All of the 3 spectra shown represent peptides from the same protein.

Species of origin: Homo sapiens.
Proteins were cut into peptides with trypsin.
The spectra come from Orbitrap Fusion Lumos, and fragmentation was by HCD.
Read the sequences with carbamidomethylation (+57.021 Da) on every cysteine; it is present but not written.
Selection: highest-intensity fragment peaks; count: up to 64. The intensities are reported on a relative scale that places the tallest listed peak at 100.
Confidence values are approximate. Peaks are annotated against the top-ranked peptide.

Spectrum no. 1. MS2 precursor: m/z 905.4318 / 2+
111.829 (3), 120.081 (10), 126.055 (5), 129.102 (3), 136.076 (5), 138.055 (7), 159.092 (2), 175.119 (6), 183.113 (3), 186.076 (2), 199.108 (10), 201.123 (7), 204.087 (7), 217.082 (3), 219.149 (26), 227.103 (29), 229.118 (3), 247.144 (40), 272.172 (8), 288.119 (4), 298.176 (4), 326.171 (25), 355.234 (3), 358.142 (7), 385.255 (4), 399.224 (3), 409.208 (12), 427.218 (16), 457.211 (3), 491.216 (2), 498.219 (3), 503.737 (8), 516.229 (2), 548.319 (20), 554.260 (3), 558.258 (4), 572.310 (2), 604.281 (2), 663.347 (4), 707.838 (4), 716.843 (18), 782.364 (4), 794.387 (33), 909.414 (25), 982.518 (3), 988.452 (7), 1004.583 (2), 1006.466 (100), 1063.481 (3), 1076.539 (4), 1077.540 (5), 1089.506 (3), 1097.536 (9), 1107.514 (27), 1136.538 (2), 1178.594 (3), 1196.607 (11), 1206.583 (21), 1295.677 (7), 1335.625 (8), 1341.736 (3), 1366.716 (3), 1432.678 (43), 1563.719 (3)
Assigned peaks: y1 = 175.119; y2 = 272.172; y3 = 385.255; y4 = 548.319; y5 = 663.347; y6 = 794.387; y7 = 909.414; y8 = 1006.466; y8^2 = 503.737; y9 = 1107.514; y9^2 = 554.260; y10 = 1206.583; y11 = 1335.625; y12 = 1432.678; y12^2 = 716.843; y13 = 1563.719; y13^2 = 782.364; b2 = 247.144; b5 = 604.281; y8-H2O = 988.452; y9-H2O = 1089.506; y12-H2O^2 = 707.838; a2 = 219.149; int VT-H2O = 183.113; int TP = 199.108; int VT = 201.123; int PE = 227.103; int EV = 229.118; int VTP = 298.176; int PEV = 326.171; int MPE = 358.142; int PEVT = 427.218; int MPEV = 457.211; imm F = 120.081; imm Y = 136.076
Peptide call: VFMPEVTPDMDYLPR [0.99]

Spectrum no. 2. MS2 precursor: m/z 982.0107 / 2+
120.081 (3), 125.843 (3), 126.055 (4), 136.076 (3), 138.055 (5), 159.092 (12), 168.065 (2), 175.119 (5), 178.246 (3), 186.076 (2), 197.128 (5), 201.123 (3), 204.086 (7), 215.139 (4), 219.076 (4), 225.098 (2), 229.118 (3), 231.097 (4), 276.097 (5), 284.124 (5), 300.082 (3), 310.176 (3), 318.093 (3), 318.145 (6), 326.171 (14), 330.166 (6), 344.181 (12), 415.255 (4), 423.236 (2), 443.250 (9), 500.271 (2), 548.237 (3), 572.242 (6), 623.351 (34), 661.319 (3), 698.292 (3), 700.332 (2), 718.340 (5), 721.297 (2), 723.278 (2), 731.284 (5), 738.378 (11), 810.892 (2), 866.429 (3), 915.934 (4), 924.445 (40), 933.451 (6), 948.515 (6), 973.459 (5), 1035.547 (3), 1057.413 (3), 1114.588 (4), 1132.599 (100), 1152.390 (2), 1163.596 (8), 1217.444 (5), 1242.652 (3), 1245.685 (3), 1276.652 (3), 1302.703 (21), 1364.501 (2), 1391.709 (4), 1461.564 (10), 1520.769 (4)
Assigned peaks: y1 = 175.119; y3 = 423.236; y5 = 623.351; y6 = 738.378; y8 = 948.515; y9 = 1035.547; y10 = 1132.599; y11 = 1245.685; y12 = 1302.703; y13 = 1520.769; b2 = 215.139; b3 = 344.181; b4 = 443.250; b5 = 661.319; b6 = 718.340; y10-H2O = 1114.588; y15-NH3^2 = 866.429; b2-H2O = 197.128; b3-H2O = 326.171; b6-H2O = 700.332; a4 = 415.255; int TV = 201.123; int EV = 229.118; int TE = 231.097; int W(diox)G = 276.097; int VW(diox) = 318.145; int TEV = 330.166; int TEVW(diox) = 548.237; imm F = 120.081; imm W = 159.092
Peptide call: ITEVW(diox)GIPSPIDTVFTR [0.90]

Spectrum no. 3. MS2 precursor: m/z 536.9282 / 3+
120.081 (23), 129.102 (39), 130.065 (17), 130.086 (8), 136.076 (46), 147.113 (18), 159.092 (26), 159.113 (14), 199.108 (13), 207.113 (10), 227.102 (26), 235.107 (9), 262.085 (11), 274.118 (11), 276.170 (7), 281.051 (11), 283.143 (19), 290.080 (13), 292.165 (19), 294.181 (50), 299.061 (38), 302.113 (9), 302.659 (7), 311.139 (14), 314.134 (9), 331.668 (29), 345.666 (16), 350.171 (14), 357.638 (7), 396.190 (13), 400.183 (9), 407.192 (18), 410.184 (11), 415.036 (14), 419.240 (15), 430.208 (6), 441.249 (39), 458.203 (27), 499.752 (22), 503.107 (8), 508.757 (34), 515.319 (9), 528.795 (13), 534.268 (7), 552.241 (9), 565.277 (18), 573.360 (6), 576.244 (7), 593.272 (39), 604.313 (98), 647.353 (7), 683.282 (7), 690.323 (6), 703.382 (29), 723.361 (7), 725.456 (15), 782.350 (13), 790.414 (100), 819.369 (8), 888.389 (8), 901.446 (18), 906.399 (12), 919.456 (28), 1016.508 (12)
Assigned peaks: y1 = 147.113; y2 = 294.181; y3 = 441.249; y4 = 604.313; y4^2 = 302.659; y5 = 703.382; y6 = 790.414; y7 = 919.456; y8 = 1016.508; y8^2 = 508.757; y11^2 = 723.361; b2 = 292.165; b3 = 407.192; b4 = 593.272; b5 = 690.323; b5^2 = 345.666; b6 = 819.369; b6^2 = 410.184; b7 = 906.399; y1-H2O = 129.102; y1-NH3 = 130.086; y2-H2O = 276.170; y7-H2O = 901.446; y8-H2O^2 = 499.752; b4-NH3 = 576.244; b7-H2O = 888.389; a4 = 565.277; int PE-CO = 199.108; int PE = 227.102; int N(deam)W-CO = 274.118; int YF-CO = 283.143; int N(deam)W = 302.113; int YF = 311.139; int PES = 314.134; int SVY = 350.171; int KN(deam)W = 430.208; imm F = 120.081; imm Y = 136.076; imm W = 159.092
Peptide call: YKN(deam)WPESVYFFK [0.99]

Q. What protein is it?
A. Proteoglycan 4 (PRG4, Q92954).

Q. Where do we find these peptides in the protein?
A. VFMPEVTPDMDYLPR (1113-1127), ITEVWGIPSPIDTVFTR (1185-1201), YKNWPESVYFFK (1252-1263).

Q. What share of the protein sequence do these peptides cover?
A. The sequence coverage is 44 of 1404 residues, equal to 3%.